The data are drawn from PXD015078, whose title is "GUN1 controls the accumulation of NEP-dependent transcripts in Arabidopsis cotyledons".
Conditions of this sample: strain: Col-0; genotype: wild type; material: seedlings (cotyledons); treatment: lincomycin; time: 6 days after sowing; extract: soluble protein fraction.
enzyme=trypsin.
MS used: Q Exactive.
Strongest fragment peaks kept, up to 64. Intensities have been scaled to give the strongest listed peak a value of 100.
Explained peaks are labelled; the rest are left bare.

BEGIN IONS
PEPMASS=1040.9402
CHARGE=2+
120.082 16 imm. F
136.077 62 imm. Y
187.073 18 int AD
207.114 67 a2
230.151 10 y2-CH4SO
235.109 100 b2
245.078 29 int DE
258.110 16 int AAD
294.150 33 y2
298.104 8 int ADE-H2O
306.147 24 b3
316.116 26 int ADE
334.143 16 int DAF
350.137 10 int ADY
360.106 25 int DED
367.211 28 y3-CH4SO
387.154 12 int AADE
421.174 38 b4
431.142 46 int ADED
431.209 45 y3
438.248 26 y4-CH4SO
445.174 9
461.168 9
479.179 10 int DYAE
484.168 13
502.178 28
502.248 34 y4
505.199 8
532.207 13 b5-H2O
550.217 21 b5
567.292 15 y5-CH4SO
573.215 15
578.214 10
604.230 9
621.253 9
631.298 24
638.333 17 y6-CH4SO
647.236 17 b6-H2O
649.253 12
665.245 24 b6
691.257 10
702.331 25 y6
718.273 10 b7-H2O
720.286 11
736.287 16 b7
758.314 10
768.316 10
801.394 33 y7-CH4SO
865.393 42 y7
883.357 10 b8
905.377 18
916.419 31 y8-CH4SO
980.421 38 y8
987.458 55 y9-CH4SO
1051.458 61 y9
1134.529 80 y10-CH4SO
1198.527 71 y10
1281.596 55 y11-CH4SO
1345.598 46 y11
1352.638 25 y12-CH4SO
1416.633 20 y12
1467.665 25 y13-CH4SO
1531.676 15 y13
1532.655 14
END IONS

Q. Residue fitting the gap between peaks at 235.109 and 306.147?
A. The match is alanine (A): gap 71.038, residue mass 71.037.

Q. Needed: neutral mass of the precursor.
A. In daltons, 2079.866, from (m/z − 1.00728) × 2.

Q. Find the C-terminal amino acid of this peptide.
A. K, lysine.

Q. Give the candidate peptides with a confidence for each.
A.
1. YAADEDAFFADYAEAHM[+15.9949]K	near certain, 99%

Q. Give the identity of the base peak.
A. The peak at m/z 235.109 is b2: the first 2 residues (YA), charge 1+.

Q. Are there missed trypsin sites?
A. It has none.

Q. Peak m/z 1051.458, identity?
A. Peak m/z 1051.458 -> y9: the last 9 residues (ADYAEAHMK), charge 1+.

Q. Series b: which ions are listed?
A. b2, b3, b4, b5, b6, b7 and b8.